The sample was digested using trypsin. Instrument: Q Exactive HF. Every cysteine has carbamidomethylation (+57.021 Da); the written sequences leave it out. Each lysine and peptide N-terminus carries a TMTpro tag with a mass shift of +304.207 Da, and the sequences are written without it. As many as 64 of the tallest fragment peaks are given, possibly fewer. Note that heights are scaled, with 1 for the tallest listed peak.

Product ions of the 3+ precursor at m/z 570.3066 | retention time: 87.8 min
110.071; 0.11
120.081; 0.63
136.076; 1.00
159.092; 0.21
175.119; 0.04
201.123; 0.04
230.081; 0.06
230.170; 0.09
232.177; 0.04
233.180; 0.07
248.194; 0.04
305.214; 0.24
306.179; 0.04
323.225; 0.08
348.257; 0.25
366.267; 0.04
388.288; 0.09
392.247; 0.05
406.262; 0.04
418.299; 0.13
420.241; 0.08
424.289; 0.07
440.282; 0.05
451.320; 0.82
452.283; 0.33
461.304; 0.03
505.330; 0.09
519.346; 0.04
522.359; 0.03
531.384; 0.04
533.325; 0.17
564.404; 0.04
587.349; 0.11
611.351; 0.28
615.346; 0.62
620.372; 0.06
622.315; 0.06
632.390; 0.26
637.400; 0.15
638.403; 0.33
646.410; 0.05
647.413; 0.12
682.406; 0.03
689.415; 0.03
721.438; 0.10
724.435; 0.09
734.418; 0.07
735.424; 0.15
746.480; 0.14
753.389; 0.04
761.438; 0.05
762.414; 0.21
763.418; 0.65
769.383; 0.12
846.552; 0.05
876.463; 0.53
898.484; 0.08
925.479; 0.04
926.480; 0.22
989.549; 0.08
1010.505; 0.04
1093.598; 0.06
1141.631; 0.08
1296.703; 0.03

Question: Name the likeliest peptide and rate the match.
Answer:
* FYFYM(ox)WK [99%]

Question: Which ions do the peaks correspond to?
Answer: 120.081 (imm. F), 136.076 (imm. Y), 159.092 (imm. W), 305.214 (cleaved tag), 424.289 (a(1)), 451.320 (y(1)), 452.283 (b(1)), 587.349 (a(2)), 615.346 (b(2)), 620.372 (y(2)-NH3), 637.400 (y(2)), 734.418 (a(3)), 762.414 (b(3)), 925.479 (b(4))

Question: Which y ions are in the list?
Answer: y1 and y2.

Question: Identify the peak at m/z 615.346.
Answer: Peak m/z 615.346 -> b(2): the first 2 residues (FY), charge 1+.